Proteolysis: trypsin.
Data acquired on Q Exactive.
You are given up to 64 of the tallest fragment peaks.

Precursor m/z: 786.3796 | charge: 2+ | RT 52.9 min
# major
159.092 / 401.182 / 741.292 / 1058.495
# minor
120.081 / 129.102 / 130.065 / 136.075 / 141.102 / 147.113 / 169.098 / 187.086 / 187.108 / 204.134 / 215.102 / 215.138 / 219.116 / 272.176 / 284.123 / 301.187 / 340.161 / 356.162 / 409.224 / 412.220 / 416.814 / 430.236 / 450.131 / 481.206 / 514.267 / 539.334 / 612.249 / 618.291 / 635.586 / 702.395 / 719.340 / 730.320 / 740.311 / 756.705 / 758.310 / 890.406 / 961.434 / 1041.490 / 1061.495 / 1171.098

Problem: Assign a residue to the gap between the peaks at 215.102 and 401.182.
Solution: A gap of 186.080 fits tryptophan (W), residue mass 186.079.

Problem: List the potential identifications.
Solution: DVWIPAGNTGMEPGK, 0.99

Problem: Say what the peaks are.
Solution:
- y1-H2O, 129.10
- internal PA-CO, 141.10
- y1, 147.11
- Imm-W, 159.09
- internal PA, 169.10
- a2, 187.11
- y2, 204.13
- b2, 215.10
- internal EPG, 284.12
- y3, 301.19
- internal PAGN, 340.16
- b3, 401.18
- y4-H2O, 412.22
- b4, 514.27
- y6, 618.29
- y7, 719.34
- y9, 890.41
- y10, 961.43
- y11, 1058.50

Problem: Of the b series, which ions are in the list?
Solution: b2, b3 and b4.